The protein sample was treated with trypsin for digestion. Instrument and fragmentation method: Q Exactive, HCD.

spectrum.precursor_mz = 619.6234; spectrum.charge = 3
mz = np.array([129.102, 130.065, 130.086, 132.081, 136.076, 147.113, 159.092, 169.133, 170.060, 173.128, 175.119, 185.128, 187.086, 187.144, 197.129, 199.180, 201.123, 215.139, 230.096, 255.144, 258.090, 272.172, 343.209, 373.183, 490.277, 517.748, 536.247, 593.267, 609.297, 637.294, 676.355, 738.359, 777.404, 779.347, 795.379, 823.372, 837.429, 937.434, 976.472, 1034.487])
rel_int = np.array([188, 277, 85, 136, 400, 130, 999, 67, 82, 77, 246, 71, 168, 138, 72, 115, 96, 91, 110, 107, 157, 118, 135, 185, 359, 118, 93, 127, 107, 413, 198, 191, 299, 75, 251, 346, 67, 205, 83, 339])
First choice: RTDYTWPC[+57.0215]TWFAPR
ID confidence: very strong
Mods: carbamidomethylation on C8
Elemental formula: C86H117N23O22S
Precursor error: +1.0 ppm
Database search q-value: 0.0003
Observed mass: 1855.848 Da
Identified fragments: {"Imm-W": 159.092, "b5": 637.294, "Imm-Y": 136.076, "y4": 490.277, "b6": 823.372, "y8": 1034.487, "y6": 777.404, "a6": 795.379, "y1": 175.119, "y7": 937.434, "y5": 676.355, "b3": 373.183, "internal-PC[+57.0215]": 258.090, "y3": 343.209, "y8^2": 517.748, "y2": 272.172, "internal-PC[+57.0215]-28": 230.096, "a5": 609.297, "y2-17": 255.144, "b4": 536.247}